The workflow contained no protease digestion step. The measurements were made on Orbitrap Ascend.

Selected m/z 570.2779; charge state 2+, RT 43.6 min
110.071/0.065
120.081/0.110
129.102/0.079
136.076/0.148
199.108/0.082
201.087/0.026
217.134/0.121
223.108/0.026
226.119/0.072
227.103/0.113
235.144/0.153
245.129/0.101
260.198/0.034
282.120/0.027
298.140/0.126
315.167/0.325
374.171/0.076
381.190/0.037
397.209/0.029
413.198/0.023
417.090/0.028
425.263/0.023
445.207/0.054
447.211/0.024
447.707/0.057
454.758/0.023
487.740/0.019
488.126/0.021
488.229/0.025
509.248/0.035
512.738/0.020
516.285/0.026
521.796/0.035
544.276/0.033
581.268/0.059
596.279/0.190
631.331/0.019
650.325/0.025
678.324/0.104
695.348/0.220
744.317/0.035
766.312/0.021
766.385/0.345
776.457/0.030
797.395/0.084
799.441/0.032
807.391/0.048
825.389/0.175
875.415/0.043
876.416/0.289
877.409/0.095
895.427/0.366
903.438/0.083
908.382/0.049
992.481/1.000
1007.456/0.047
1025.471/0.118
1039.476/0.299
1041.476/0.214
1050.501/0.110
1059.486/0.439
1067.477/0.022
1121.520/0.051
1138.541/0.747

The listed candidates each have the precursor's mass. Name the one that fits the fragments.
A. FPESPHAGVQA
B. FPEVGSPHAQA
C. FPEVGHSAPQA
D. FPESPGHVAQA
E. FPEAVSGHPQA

E - FPEAVSGHPQA.

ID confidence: confident, 99%
Matched peaks: imm(H) = 110.071 | imm(F) = 120.081 | PE-CO internal = 199.108 | y2-NH3 = 201.087 | a2 = 217.134 | PQ internal = 226.119 | PE internal = 227.103 | b2 = 245.129 | SGH internal = 282.120 | y3-NH3 = 298.140 | y3 = 315.167 | b3 = 374.171 | VSGH internal = 381.190 | PEAV internal = 397.209 | b8++ = 413.198 | b4 = 445.207 | y10-H2O++ = 487.740 | y10-NH3++ = 488.229 | y5 = 509.248 | a5 = 516.285 | b5 = 544.276 | y6 = 596.279 | y7-NH3 = 678.324 | y7 = 695.348 | y8 = 766.385 | a8 = 797.395 | b8 = 825.389 | y9-H2O = 877.409 | y9 = 895.427 | y10 = 992.481 | b10 = 1050.501